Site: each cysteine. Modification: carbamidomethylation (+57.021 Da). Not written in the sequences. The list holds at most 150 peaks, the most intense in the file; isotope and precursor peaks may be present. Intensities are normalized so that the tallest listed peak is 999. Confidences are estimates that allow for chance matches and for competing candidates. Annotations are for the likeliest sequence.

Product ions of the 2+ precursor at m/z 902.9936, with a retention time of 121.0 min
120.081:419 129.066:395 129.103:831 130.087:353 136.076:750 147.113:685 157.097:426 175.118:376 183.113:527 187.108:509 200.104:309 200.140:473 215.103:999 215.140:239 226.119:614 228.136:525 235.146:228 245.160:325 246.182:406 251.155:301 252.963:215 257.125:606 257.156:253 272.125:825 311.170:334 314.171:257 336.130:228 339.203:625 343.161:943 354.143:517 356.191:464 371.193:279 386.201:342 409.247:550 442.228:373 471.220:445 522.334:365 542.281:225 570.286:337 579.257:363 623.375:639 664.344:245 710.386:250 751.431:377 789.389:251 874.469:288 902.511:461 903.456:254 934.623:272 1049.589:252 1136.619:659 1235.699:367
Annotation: 147.11 y1, 246.18 y2, 409.25 y3, 522.33 y4, 623.38 y5, 751.43 y6, 1049.59 y9, 1136.62 y10, 1235.70 y11, 215.10 b2, 314.17 b3, 371.19 b4, 442.23 b5, 570.29 b6, 129.10 y1-H2O, 130.09 y1-NH3, 187.11 a2, 228.14 int. VGA, 257.13 int. GAQ, 272.13 int. DVG, 343.16 int. DVGA, 356.19 int. VGAQ, 386.20 int. AQVS, 136.08 imm. Y
Best hit: VDVGAQVSGQLQTLYVK
Certainty: very strong, 99%
Mods: none
Theoretical neutral mass: 1803.9731 Da
Mass error: -0.2 ppm
Intensity explained: 56%
Cleavages seen: 13 of 16
Precursor neutral mass: 1803.973 Da

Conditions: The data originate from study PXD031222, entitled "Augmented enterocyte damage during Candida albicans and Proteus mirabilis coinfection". Organisms in this study: Candida albicans and Proteus mirabilis HI4320. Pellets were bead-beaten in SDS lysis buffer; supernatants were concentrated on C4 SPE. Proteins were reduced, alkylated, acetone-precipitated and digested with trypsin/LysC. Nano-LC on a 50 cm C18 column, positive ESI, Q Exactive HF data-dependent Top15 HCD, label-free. Sample conditions: strain: HI4320; medium: KBM cell culture medium; treatment: none (unconditioned medium); time: 5 h. Protein digestion was performed with trypsin. Acquisition instrument: Q Exactive HF.